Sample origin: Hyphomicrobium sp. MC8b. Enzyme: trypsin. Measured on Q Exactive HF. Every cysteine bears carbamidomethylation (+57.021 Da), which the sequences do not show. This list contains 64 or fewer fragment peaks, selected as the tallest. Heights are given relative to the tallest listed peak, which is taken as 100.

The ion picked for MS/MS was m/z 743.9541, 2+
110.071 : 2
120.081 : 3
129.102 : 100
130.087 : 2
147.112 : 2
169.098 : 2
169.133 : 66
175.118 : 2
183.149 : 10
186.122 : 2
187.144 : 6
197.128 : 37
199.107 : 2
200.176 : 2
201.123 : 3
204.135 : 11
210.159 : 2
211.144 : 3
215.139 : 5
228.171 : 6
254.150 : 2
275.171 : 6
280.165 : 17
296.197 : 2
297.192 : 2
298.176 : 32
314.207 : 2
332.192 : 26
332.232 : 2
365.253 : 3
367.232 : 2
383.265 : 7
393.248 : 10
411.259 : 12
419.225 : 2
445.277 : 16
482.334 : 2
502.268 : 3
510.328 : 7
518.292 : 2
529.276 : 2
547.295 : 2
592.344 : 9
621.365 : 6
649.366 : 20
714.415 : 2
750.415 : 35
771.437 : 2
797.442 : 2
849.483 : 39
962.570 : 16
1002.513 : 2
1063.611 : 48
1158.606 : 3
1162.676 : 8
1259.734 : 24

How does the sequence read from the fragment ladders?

The precursor is at m/z 743.9541, its charge is 2+, and its neutral mass is 1485.894 Da.

y ions in order from the C-terminus, measured from water plus a proton (19.018):
y1 147.112: +128.094 = K
y2 204.135: +57.023 = G
y3 275.171: +71.036 = A
y4 332.192: +57.021 = G
y5 445.277: +113.085 = L/I
y6 592.344: +147.067 = F
y7 649.366: +57.022 = G
y8 750.415: +101.049 = T
y9 849.483: +99.068 = V
y10 962.570: +113.087 = L/I
y11 1063.611: +101.041 = T
y12 1162.676: +99.065 = V
y13 1259.734: +97.058 = P
Delta mass, final y ion to intact peptide (MH+): 227.17 = a gap that may be K + V (this step gives no order)

Result: {227.17}PVTLVTGFLGAGK, incomplete where a mass is shown. Leu and Ile weigh the same, so both are written L.

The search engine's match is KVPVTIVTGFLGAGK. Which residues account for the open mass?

KV accounts for the 227.17 gap (calc. 227.163).
Whole peptide: calculated 1485.892 Da, measured 1485.894.

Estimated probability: 99%
Peak identities: 120.08 = imm F, 129.10 = y1-H2O, 130.09 = y1-NH3, 147.11 = y1, 169.13 = int. VP-CO, 186.12 = y2-H2O, 187.14 = int. TI-CO, 197.13 = int. VP, 200.18 = a2, 201.12 = int. VT, 204.14 = y2, 210.16 = b2-H2O, 211.14 = b2-NH3, 215.14 = int. TI, 228.17 = b2, 275.17 = y3, 280.17 = int. PVT-H2O, 296.20 = int. VPV, 298.18 = int. PVT, 314.21 = int. VTI, 332.19 = y4, 411.26 = b8-NH3^2, 419.23 = int. TGFL, 445.28 = y5, 510.33 = int. PVTIV, 592.34 = y6, 621.37 = y13-H2O^2, 649.37 = y7, 750.42 = y8, 849.48 = y9, 962.57 = y10, 1063.61 = y11, 1162.68 = y12, 1259.73 = y13